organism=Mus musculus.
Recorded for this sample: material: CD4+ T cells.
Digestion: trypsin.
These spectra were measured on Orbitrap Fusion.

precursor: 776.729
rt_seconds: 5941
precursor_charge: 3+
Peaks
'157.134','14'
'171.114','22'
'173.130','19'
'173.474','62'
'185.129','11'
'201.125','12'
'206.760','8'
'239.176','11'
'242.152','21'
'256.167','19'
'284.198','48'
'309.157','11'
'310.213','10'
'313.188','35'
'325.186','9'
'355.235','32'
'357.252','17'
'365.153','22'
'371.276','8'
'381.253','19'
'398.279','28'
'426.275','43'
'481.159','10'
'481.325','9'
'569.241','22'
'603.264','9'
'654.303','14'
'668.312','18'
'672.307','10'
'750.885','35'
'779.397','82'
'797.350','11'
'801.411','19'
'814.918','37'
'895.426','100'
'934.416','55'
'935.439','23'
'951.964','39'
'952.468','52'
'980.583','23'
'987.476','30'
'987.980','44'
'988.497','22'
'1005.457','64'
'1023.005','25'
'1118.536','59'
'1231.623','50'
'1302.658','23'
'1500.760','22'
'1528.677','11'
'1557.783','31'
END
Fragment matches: {"y3": 365.153, "y5": 569.241, "y6": 668.312, "y7": 797.350, "y8": 934.416, "y9": 1005.457, "y10": 1118.536, "y11": 1231.623, "y12": 1302.658, "y14": 1500.760, "y14 2+": 750.885, "y15": 1557.783, "y15 2+": 779.397, "y16 2+": 814.918, "y17 2+": 895.426, "y18 2+": 951.964, "y19 2+": 987.476, "y20 2+": 1023.005, "b2": 171.114, "b3": 284.198, "b4": 355.235, "b5": 426.275, "a5": 398.279, "internal-IA-CO": 157.134, "internal-IA": 185.129, "internal-IAA": 256.167, "y18 2+ 13C": 952.468, "y19 2+ 13C": 987.980}
Best candidate: GLIAAIC(+58.01)AGPTALLAHEVGFGC(+58.01)K 0.99
Mods: carboxymethylation on C7 and carboxymethylation on C22
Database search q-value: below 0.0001
From protein: Parkinson disease protein 7 homolog (Park7, Q99LX0)
Position in protein: 100-122
Observed mass: 2327.165 Da